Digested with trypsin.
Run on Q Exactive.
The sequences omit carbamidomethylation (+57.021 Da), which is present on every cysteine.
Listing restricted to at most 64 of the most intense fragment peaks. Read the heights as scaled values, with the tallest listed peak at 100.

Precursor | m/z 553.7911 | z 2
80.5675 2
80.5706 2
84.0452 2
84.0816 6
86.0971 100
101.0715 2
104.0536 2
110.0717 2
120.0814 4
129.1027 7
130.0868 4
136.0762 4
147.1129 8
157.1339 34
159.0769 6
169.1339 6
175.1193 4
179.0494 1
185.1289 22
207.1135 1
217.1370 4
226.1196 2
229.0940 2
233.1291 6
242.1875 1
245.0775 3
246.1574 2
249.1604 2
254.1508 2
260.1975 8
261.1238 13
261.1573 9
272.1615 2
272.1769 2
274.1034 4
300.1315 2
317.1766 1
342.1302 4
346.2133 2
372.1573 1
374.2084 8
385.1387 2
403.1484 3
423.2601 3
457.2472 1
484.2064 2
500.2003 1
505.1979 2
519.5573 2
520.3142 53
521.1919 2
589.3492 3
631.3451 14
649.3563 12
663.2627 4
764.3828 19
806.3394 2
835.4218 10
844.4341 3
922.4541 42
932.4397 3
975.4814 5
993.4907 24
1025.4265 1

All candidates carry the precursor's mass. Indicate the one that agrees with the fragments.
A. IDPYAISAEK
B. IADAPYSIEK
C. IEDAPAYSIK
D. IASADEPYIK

Option D: IASADEPYIK.

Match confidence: very high, 99%
Annotation: 84.0452: imm(E-H2O), 84.0816: imm(K-NH3), 86.0971: imm(L/I), 129.1027: y1-H2O, 130.0868: y1-NH3, 136.0762: imm(Y), 147.1129: y1, 157.1339: a2, 159.0769: internal-AS, 185.1289: b2, 233.1291: internal-PY-CO, 242.1875: y2-H2O, 245.0775: internal-DE, 254.1508: b3-H2O, 260.1975: y2, 261.1238: internal-PY, 272.1615: b3, 274.1034: internal-SAD, 342.1302: internal-DEP, 374.2084: internal-PYI, 403.1484: internal-SADE, 423.2601: y3, 505.1979: internal-DEPY, 520.3142: y4, 631.3451: y5-H2O, 649.3563: y5, 764.3828: y6, 835.4218: y7, 922.4541: y8, 975.4814: y9-H2O, 993.4907: y9